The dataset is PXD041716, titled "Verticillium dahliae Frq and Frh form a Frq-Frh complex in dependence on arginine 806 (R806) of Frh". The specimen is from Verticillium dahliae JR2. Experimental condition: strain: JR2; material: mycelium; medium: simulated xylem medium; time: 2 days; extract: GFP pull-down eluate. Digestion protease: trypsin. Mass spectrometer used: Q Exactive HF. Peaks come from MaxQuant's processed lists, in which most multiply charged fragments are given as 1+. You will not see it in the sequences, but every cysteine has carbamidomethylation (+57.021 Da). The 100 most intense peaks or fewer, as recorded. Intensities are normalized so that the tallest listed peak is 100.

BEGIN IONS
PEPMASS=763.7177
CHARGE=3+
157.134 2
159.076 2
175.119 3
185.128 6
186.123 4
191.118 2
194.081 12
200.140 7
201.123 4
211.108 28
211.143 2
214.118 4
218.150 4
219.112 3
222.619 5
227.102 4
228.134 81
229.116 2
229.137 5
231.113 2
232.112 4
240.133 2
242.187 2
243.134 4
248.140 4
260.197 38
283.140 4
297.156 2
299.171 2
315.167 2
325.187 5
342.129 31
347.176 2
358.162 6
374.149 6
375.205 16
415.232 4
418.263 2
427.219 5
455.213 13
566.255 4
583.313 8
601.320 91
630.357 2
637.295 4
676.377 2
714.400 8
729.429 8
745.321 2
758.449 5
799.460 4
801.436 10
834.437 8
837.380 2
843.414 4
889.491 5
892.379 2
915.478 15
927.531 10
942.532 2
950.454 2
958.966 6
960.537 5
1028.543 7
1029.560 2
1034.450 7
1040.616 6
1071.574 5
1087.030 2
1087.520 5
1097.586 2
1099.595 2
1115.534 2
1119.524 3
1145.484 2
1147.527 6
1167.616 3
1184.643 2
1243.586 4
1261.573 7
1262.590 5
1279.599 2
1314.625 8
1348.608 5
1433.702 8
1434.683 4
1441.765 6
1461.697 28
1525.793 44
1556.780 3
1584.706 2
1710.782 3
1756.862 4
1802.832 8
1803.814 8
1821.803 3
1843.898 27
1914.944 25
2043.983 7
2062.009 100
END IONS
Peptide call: VQFASAEDRDAALNSLPEDLK (firm, 99%)
Mods: none
Precursor mass error: +1.2 ppm
Intensity explained: 65%
Cleavages seen: 16 of 20
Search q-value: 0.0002
Protein: DUF2433 domain-containing protein (BJF96_g2724, A0AA44WQA3)
Protein positions: 541-561
Taxon: Verticillium dahliae
Order not fixed by the main ion series: V1-Q2, R9-D10, P17-E18, L20-K21
Fragment ions: 2062.009 y19 | 601.320 y5 | 228.134 b2 | 260.197 y2 | 342.129 internal PED | 211.108 b2-NH3 | 1843.898 y17 | 1914.944 b18 | 375.205 b3 | 915.478 y8 | 455.213 internal LPED | 801.436 y7 | 714.400 y6 | 583.313 y5-H2O | 200.140 a2 | 1261.573 b12 | 2043.983 y19-H2O | 1028.543 y9 | 185.128 internal AL | 1441.765 y13 | 358.162 internal EDL | 427.219 internal SLPE | 229.137 b2 isotope | 227.102 internal PE | 1756.862 y16 | 843.414 y15²⁺ | 201.123 internal SL | 1243.586 b12-H2O | 219.112 internal FA | 1556.780 y14 | 1119.524 b10 | 299.171 internal ALN | 297.156 internal LNS-H2O | 229.116 internal DL | 1087.030 y20-NH3²⁺ | 157.134 internal AL-CO | 159.076 internal AS | 242.187 y2-H2O | 1099.595 y10 | 211.143 internal LP | 191.118 internal FA-CO | 315.167 internal LNS